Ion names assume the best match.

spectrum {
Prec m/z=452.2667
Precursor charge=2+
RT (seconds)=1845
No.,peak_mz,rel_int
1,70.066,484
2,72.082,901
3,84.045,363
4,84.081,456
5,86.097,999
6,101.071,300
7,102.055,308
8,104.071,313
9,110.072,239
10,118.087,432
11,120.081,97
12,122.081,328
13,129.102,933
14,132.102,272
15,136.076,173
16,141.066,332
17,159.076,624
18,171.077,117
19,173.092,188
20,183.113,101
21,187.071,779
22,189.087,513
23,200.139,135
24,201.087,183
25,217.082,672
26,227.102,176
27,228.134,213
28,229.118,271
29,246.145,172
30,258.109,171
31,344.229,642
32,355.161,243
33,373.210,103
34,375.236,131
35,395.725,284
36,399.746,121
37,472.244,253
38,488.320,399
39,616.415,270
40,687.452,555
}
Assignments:
- y(1), 132.10
- y(4), 488.32
- y(5), 616.42
- y(6), 687.45
- y(6) 2+, 344.23
- b(2), 217.08
- a(2), 189.09
- immonium K-NH3, 84.08
- immonium L/I, 86.10
Possible identities: {"TDAKRSLL": "45%", "SEAKIRSL": "35%"}
Measured neutral mass: 902.519 Da

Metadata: The sample comes from Homo sapiens. Conditions of this sample: strain: HMy2.C1R transfected with HLA-B*40:02; material: B lymphoblastoid cells; extract: HLA class I-bound peptides (W6/32 immunoaffinity, acid elution). Enzyme field: none; sample not digested. The measurements used Q Exactive as the mass spectrometer and HCD for fragmentation.